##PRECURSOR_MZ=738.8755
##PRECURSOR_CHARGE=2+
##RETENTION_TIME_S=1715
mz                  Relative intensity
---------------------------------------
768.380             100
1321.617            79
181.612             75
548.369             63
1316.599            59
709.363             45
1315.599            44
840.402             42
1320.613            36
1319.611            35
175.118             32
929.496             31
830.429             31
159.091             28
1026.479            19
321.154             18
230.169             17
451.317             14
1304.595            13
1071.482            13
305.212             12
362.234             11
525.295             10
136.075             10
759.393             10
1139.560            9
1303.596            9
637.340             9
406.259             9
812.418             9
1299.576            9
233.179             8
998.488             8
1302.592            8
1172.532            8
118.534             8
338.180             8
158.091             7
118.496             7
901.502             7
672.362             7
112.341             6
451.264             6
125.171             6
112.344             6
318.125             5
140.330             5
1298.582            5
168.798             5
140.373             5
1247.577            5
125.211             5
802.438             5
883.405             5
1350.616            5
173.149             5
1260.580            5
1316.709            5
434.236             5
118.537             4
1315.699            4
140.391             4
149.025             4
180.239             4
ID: (+304.21)-TTSDMWLYR (prob. 0.99)
Chemical formula: C60[13C]7H102N14[15N]2O19S | Monoisotopic mass: 1475.7403 Da | Mass error: -2.6 ppm | Bond coverage: 7 of 8 | Protein: Probable E3 ubiquitin-protein ligase HERC1 (HERC1, Q15751) | Position in protein: 2104-2112 | Organism: Homo sapiens | Precursor neutral mass: 1475.736 Da | Order taken from the database: T2-S3
Fragment matches:
* 175.118 = y1 +R
* 338.180 = y2 +Y
* 451.264 = y3 +L
* 637.340 = y4 +W
* 768.380 = y5 +M
* 883.405 = y6 +D
* 1071.482 = y8 +TS
* 406.259 = b1 +(+304.21)-T
* 709.363 = b4 +TSD
* 840.402 = b5 +M
* 1026.479 = b6 +W
* 1139.560 = b7 +L
* 158.091 = y1-NH3
* 321.154 = y2-NH3
* 434.236 = y3-NH3
* 998.488 = a6
* 136.075 = imm. Y
* 159.091 = imm. W
* 305.212 = whole tag
Another precursor seems to contribute: (+304.21)-GYFSAVPK(+304.21), charge 2, m/z 738.94; its peaks: y1 451.317, b2 525.295, y2 548.369, b3 672.362, b4 759.393, b5 830.429, b6 929.496

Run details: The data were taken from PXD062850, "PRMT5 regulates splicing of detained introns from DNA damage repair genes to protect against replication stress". Material from Homo sapiens was analysed. Recorded for this sample: material: Merkel cell carcinoma cells. The proteins had been digested by trypsin. The instrument in this experiment was Orbitrap Eclipse; ions were fragmented by HCD.